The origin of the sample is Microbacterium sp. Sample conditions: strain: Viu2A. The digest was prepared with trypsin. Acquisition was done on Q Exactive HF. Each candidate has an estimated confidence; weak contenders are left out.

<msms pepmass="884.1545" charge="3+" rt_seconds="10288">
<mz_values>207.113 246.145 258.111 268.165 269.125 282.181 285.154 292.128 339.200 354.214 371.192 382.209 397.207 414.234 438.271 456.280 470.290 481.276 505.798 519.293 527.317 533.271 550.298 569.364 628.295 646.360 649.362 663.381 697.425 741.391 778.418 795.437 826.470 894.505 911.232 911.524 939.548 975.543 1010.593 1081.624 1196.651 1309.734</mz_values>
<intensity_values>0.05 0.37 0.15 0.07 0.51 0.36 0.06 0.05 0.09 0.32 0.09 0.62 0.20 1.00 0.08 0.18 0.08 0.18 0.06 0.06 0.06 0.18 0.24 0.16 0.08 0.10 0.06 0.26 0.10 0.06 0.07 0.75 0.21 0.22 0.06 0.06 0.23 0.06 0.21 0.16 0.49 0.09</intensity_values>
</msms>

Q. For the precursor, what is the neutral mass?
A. (m/z − 1.00728) × 3 = 2649.442 Da.

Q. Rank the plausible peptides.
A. VALTALQELAADLYAGGVVPGNLPALN
Assignment confidence: very strong

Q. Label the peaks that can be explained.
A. 246.145 -> y2 | 258.111 -> internal QE | 269.125 -> internal PGN | 282.181 -> internal LPA | 285.154 -> internal GNL | 292.128 -> internal YAG | 371.192 -> internal LQE | 382.209 -> internal PGNL | 397.207 -> y4-NH3 | 414.234 -> y4 | 438.271 -> b5-H2O | 456.280 -> b5 | 527.317 -> y5 | 550.298 -> internal PGNLPA | 569.364 -> b6 | 697.425 -> b7 | 778.418 -> y8-NH3 | 795.437 -> y8 | 826.470 -> b8 | 894.505 -> y9 | 939.548 -> b9 | 1010.593 -> b10 | 1081.624 -> b11 | 1196.651 -> b12 | 1309.734 -> b13

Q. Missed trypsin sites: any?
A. None were missed.

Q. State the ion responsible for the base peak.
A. mz=414.234; ion=y4; description=the last 4 residues (PALN), charge 1+